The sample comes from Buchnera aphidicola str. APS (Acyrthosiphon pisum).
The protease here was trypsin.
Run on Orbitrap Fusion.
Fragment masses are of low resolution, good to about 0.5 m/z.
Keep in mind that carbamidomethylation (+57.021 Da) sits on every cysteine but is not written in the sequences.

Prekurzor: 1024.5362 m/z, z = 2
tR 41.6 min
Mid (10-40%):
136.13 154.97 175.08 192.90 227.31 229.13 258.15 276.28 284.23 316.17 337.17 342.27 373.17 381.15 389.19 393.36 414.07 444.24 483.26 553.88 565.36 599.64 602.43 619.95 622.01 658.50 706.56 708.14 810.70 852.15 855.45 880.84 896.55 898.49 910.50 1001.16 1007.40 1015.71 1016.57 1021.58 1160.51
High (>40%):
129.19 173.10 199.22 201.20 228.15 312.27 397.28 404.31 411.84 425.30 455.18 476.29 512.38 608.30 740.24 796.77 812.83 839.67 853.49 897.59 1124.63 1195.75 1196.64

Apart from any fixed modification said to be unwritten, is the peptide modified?
Yes, this peptide has cyclisation to pyroglutamate on the N-terminus.

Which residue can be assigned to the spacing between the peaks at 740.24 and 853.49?
Delta = 113.25; match: leucine or isoleucine (L/I) (residue mass 113.08).

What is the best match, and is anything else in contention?
[-17.0265]-QSIISNNLANISTTGFKEK
Match probability: 99%

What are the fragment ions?
y1-18: 129.19
b2: 199.22
y2: 276.28
a3: 284.23
b3: 312.27
y3: 404.31
b4: 425.30
b5: 512.38
y10-18^2: 553.88
y5: 608.30
b7: 740.24
y7: 810.70
b8: 853.49
y8: 897.59
y8 iso1: 898.49
parent-18^2: 1015.71
y10: 1124.63
y11: 1195.75
y11 iso1: 1196.64